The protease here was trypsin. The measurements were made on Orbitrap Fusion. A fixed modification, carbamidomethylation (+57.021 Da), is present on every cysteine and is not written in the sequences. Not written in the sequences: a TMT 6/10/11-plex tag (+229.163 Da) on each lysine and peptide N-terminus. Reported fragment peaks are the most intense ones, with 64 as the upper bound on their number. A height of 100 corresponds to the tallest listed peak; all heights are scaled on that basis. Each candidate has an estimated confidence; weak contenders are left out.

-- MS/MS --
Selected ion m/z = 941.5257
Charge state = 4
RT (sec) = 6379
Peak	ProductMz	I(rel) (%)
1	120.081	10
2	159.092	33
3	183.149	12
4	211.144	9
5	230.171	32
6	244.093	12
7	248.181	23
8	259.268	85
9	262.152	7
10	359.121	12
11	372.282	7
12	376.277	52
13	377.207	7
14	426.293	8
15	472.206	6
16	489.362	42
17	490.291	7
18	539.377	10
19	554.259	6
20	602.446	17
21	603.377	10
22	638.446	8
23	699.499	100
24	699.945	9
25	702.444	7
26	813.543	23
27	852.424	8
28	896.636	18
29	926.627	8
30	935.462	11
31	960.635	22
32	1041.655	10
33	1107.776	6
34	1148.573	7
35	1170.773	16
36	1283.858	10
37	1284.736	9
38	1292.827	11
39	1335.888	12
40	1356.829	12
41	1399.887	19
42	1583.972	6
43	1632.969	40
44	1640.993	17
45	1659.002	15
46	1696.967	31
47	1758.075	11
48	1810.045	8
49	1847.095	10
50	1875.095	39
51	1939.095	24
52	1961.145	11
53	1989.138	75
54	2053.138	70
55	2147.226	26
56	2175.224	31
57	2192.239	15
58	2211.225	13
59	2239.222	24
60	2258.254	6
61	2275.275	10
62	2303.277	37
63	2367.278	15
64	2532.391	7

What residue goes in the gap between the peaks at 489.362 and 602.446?
The residue mass of leucine or isoleucine (L/I) is 113.084, which matches the gap of 113.084.

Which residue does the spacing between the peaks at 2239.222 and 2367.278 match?
The gap amounts to 128.056; the matching residue is glutamine (Q) at residue mass 128.059.

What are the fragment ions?
y1 +K 376.28, y2 +L 489.36, y3 +L 602.45, y4 +P 699.50, y5 +N 813.54, y6 +L 926.63, b1 +M(+15.99) 377.21, b2 +I 490.29, b3 +I 603.38, b4 +V 702.44, b10 1356.83, b13 +PQD 1696.97, b14 +I 1810.05, b15 +E 1939.10, b16 +N 2053.14, b17 +W 2239.22, b18 +Q 2367.28, b2-CH4SO 426.29, b3-CH4SO 539.38, b4-CH4SO 638.45, b10-CH4SO 1292.83, b13-CH4SO 1632.97, b15-CH4SO 1875.10, b16-CH4SO 1989.14, b17-CH4SO 2175.22, b18-CH4SO 2303.28, a17 2211.23, int. DIEN 472.21, imm W 159.09, cleaved tag 230.17

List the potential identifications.
M(+15.99)IIVSGQLLRPQDIENWQIDQNLNPLLK (secure)